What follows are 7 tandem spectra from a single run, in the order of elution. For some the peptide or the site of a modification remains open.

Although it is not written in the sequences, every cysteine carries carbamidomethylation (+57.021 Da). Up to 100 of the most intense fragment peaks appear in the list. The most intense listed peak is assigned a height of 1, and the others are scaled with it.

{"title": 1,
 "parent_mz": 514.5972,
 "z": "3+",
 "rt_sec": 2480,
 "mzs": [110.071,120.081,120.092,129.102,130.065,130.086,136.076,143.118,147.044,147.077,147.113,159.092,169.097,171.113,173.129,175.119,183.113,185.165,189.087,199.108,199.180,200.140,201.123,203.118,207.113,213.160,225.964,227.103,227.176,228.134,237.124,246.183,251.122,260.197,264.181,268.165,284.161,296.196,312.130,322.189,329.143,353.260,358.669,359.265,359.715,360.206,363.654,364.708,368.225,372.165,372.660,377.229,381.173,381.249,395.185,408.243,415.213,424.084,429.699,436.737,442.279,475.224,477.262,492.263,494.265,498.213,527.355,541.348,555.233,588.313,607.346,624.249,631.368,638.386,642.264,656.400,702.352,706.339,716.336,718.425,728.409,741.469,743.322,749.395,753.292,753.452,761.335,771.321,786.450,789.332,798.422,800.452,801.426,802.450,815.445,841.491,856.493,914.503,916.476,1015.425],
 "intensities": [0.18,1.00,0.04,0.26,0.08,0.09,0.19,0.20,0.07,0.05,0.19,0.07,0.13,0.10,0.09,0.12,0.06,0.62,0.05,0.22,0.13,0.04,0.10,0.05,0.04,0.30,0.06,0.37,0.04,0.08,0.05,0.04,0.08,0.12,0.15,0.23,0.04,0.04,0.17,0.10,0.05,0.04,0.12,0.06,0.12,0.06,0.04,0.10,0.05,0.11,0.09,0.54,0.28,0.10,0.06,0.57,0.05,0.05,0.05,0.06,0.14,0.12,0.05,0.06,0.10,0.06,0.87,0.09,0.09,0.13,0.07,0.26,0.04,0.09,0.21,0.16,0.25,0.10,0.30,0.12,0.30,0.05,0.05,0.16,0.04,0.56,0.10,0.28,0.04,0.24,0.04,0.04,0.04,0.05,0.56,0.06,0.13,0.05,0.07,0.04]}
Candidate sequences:
1. SSHWGSFPEPAVLK, near certain
Mods: none | Precursor mass error: +1.5 ppm | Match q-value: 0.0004 | Peptide ends: one end was not made by the enzyme | Order not fixed by the main ion series: S1-H3, P10-A11
Ions assigned: 110.071 is immonium H | 120.081 is immonium F | 129.102 is y1-H2O | 130.086 is y1-NH3 | 147.077 is a2 | 147.113 is y1 | 159.092 is immonium W | 260.197 is y2 | 264.181 is y5²⁺ | 268.165 is PAV internal | 312.130 is b3 | 359.265 is y3 | 368.225 is y7-H2O²⁺ | 377.229 is y7²⁺ | 381.249 is PAVL internal | 494.265 is PEPAV internal | 498.213 is b4 | 527.355 is y5 | 555.233 is b5 | 607.346 is PEPAVL internal | 624.249 is b6-H2O | 638.386 is y6-H2O | 642.264 is b6 | 656.400 is y6 | 753.452 is y7 | 761.335 is a7 | 771.321 is b7-H2O | 789.332 is b7 | 1015.425 is b9

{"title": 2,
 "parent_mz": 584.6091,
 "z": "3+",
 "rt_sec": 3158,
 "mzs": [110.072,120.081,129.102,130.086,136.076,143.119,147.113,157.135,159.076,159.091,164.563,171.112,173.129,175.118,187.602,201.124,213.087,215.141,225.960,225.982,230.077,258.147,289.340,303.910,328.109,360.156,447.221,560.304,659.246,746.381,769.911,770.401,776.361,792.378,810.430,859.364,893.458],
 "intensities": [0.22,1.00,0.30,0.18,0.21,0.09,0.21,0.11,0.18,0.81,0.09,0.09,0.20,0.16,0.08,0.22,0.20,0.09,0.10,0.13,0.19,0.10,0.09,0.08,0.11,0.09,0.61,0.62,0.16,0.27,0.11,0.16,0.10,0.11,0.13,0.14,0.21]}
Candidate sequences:
1. LSPDDTTEFWLGNEK, very likely
Mods: none | Precursor mass error: +0.3 ppm | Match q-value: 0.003 | Peptide ends: one end was not made by the enzyme | Order not fixed by the main ion series: L1-S2, P3-E8, G12-E14
Ions assigned: 120.081 is immonium F | 129.102 is y1-H2O | 130.086 is y1-NH3 | 143.119 is LG-CO internal | 147.113 is y1 | 159.091 is immonium W | 171.112 is LG internal | 173.129 is a2 | 201.124 is b2 | 213.087 is PD internal | 258.147 is y2-H2O | 447.221 is y4 | 560.304 is y5 | 746.381 is y6 | 776.361 is y13²⁺ | 859.364 is b8 | 893.458 is y7

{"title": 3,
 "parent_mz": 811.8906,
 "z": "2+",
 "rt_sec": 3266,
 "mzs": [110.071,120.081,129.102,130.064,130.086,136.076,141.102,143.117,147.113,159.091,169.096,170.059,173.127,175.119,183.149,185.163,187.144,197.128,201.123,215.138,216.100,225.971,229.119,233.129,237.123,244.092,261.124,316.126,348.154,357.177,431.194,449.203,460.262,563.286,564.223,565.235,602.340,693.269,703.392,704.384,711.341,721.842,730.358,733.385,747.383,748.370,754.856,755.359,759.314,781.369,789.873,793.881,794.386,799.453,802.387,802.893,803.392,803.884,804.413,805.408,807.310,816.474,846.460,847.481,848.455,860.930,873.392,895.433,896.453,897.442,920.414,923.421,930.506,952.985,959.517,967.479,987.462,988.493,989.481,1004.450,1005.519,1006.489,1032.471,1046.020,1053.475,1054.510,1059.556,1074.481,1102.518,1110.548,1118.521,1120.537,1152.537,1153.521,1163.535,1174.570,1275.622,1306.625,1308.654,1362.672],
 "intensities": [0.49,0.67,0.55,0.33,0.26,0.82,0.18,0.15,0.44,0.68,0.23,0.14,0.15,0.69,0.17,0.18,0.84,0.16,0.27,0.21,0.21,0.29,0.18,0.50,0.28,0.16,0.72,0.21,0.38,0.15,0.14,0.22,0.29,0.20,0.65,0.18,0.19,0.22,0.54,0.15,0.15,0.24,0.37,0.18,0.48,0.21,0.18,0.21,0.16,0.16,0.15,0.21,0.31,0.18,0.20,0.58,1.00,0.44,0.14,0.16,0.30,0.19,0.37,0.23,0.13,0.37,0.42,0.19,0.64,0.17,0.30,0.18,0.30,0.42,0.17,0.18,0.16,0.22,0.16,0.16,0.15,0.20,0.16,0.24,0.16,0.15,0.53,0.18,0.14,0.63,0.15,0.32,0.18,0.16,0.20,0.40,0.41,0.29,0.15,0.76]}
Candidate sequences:
1. WESVNCIAVEWTK isolated at M+1, likely
Ions assigned: 129.102 is y1-H2O | 130.086 is y1-NH3 | 147.113 is y1 | 159.091 is immonium W | 316.126 is b2 | 563.286 is y4 | 733.385 is y6 | 802.387 is precursor-H2O²⁺ | 802.893 is precursor-H2O²⁺ M+1 | 803.392 is precursor-H2O²⁺ M+2 | 846.460 is y7 | 988.493 is y8-H2O | 989.481 is y8-NH3 | 1006.489 is y8 | 1102.518 is y9-H2O | 1120.537 is y9 | 1306.625 is y11

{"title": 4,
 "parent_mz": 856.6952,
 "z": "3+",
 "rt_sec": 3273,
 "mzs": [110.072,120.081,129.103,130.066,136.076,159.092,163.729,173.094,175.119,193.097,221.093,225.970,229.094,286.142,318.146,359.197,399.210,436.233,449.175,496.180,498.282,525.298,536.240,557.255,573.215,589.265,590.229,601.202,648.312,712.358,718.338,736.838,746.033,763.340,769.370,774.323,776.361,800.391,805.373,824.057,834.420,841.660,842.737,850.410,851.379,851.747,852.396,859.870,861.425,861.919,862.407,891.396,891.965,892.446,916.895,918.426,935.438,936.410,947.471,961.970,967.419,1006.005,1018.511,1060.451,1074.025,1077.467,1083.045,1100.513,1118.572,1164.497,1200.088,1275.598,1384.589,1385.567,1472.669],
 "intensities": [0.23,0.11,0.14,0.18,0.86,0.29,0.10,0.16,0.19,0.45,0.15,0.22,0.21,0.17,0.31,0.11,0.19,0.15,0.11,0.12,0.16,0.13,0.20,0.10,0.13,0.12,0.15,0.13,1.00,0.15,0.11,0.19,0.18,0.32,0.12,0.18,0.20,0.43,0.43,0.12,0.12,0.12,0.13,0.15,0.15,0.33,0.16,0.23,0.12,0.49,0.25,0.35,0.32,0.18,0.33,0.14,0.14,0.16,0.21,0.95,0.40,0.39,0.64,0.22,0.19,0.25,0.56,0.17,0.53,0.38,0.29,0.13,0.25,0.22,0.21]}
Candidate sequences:
1. GYNNWTN(+0.98)GLYGYSWDMM(+15.99)VHSR, toss-up
2. GYNNWTN(+0.98)GLYGYSWDM(+15.99)MVHSR, long shot
Same sequence; the site is what is uncertain.
Ions assigned for the leading candidate: 110.072 is immonium H | 136.076 is immonium Y | 159.092 is immonium W | 175.119 is y1 | 193.097 is a2 | 221.093 is b2 | 286.142 is N(+0.98)GL internal | 399.210 is y3 | 449.175 is b4 | 498.282 is y4 | 712.358 is y6-CH4SO | 774.323 is y12²⁺ | 776.361 is y6 | 891.396 is y7 | 916.895 is y15²⁺ | 967.419 is y16²⁺ | 1060.451 is y17²⁺ | 1077.467 is y8 | 1164.497 is y9 | 1384.589 is y11

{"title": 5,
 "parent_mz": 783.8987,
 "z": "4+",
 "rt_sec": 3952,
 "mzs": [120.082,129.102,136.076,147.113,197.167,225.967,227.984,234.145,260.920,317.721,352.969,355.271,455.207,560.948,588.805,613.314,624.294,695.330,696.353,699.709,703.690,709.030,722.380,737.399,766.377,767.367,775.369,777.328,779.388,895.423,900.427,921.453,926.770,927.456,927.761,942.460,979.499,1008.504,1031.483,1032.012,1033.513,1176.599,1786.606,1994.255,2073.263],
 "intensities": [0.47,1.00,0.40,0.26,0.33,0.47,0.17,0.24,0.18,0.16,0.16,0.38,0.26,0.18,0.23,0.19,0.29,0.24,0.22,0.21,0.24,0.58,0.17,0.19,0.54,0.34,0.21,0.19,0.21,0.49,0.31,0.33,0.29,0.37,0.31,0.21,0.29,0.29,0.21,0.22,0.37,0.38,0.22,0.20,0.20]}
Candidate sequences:
1. KLLPLEDTYLFHDFHSPALEAADFQSK, very likely
Mods: none | Precursor mass error: +1.7 ppm | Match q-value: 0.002 | Order not fixed by the main ion series: K1-L3, P4-D7, T8-F11, H12-S16, P17-A18, D23-Q25
Ions assigned: 120.082 is immonium F | 129.102 is y1-H2O | 136.076 is immonium Y | 147.113 is y1 | 234.145 is y2 | 355.271 is b3 | 588.805 is y11²⁺ | 624.294 is y5 | 695.330 is y6 | 709.030 is b18³⁺ | 766.377 is y7 | 775.369 is y20³⁺ | 779.388 is precursor-H2O⁴⁺ | 895.423 is y8 | 900.427 is y16²⁺ | 926.770 is y24³⁺ | 1008.504 is y9 | 1176.599 is y11

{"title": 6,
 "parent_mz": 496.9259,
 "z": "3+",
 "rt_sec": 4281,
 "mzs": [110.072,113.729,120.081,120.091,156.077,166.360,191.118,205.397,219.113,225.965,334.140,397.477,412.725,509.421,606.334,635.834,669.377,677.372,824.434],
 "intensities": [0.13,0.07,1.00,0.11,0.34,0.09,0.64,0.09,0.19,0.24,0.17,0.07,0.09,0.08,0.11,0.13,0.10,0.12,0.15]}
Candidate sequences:
1. AFADFLFAHTVLH, very likely
Mods: none | Precursor mass error: -0.2 ppm | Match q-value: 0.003 | Protein: Dolichyl-diphosphooligosaccharide--protein glycosyltransferase subunit DAD1 (dad1, A0A2U9BKX5) | Peptide ends: one end was not made by the enzyme | Order not fixed by the main ion series: A1-F2, A3-L6, H9-L12
Ions assigned: 110.072 is immonium H | 120.081 is immonium F | 156.077 is y1 | 191.118 is a2 | 219.113 is b2 | 334.140 is FAD internal | 412.725 is y7²⁺ | 606.334 is y5 | 635.834 is y11²⁺ | 677.372 is y6 | 824.434 is y7

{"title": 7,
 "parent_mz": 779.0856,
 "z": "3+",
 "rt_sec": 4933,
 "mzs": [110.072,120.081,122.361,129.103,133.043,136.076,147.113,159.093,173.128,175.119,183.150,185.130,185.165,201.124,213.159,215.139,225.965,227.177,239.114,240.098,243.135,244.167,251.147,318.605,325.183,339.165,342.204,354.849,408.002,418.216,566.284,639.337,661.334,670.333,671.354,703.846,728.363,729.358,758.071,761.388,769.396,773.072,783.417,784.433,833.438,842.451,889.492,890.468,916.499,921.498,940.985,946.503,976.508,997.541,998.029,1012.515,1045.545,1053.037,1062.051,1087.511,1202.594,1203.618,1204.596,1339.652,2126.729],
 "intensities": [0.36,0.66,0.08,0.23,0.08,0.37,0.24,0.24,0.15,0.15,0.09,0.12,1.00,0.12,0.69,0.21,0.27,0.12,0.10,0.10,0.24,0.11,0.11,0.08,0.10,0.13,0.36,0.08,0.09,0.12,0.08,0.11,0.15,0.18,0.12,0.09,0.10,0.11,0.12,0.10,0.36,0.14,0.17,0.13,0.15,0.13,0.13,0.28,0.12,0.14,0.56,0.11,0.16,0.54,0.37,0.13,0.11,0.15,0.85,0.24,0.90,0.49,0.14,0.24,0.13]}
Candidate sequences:
1. VLELTDVLLHPEWSLATGWR, near certain
Mods: none | Precursor mass error: -1.0 ppm | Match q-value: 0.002 | Protein: Mitochondrial import inner membrane translocase subunit TIM50 (timm50, A0A8D3DV44) | Peptide ends: one end was not made by the enzyme | Order not fixed by the main ion series: V1-L2, P11-E12, W13-T17, G18-W19
Ions assigned: 110.072 is immonium H | 159.093 is immonium W | 173.128 is SL-CO internal | 175.119 is y1 | 185.130 is LA internal | 185.165 is a2 | 201.124 is SL internal | 213.159 is b2 | 215.139 is LT internal | 227.177 is LL internal | 243.135 is LE internal | 342.204 is b3 | 418.216 is y3 | 661.334 is y11-H2O²⁺ | 670.333 is y11²⁺ | 671.354 is b6 | 773.072 is precursor-H2O³⁺ | 783.417 is y13²⁺ | 890.468 is y15²⁺ | 940.985 is y16²⁺ | 976.508 is y8 | 997.541 is y17²⁺ | 1053.037 is y18-H2O²⁺ | 1062.051 is y18²⁺ | 1202.594 is y10 | 1339.652 is y11

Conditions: Sample origin: Scophthalmus maximus. Recorded for this sample: material: liver lipid droplets; time: 48 hours post-injection; treatment: PBS injection (control). Protease used: trypsin. The peptide ions were fragmented by HCD; the mass spectrometer was Q Exactive HF.